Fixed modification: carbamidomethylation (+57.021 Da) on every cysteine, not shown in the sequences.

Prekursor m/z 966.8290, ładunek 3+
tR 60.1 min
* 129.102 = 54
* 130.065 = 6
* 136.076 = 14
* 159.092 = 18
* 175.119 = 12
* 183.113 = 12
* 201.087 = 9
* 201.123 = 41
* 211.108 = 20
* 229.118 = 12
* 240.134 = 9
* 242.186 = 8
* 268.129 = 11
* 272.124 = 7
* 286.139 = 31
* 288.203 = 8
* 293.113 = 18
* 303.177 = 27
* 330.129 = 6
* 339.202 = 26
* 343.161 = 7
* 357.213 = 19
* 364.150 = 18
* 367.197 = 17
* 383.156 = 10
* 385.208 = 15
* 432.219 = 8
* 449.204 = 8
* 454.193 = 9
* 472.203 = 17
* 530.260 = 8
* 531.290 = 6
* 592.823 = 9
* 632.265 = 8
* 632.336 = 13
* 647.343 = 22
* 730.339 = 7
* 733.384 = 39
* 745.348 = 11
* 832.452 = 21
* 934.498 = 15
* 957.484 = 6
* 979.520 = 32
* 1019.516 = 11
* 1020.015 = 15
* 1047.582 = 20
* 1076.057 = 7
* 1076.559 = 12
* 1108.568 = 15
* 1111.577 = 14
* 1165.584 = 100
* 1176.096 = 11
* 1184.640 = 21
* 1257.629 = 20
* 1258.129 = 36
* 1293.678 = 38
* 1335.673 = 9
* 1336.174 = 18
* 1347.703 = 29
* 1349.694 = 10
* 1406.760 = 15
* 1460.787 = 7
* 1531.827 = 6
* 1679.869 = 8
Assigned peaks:
175.119,y(1)
303.177,y(2)
432.219,y(3)
531.290,y(4)
632.336,y(5)
733.384,y(6)
367.197,y(6)^2
832.452,y(7)
979.520,y(8)
1108.568,y(9)
1165.584,y(10)
1293.678,y(11)
647.343,y(11)^2
1406.760,y(12)
1679.869,y(14)
1019.516,y(17)^2
1076.057,y(18)^2
1111.577,y(19)^2
1176.096,y(20)^2
1257.629,y(21)^2
1335.673,y(23)^2
229.118,b(2)
286.139,b(3)
385.208,b(4)
211.108,b(2)-18
268.129,b(3)-18
530.260,b(5)-18
730.339,b(7)-18
201.123,a(2)
357.213,a(4)
201.087,int. EA
242.186,int. LK
293.113,int. YE
364.150,int. YEA
449.204,int. GVYE
136.076,imm Y
159.092,imm W
1020.015,y(17)^2 13C
1076.559,y(18)^2 13C
1258.129,y(21)^2 13C
1336.174,y(23)^2 13C
Peptide call: EVGVYEALKDDSWLKGEFVTTVQ(deam)QR
Probability correct: 0.80
Also possible: EVGVYEALKDDSWLKGEFVTTVQQ(deam)R, 0.10
Organism: Homo sapiens

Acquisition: The sample was obtained from Homo sapiens. The sample: clinical group: histologically normal; time: fetal; material: heart; extract: basic reversed-phase peptide fractionation; method: basic reversed-phase fractionation, LTQ Orbitrap Elite; fraction: 10. The peptides result from digestion with trypsin. The data were collected using HCD fragmentation.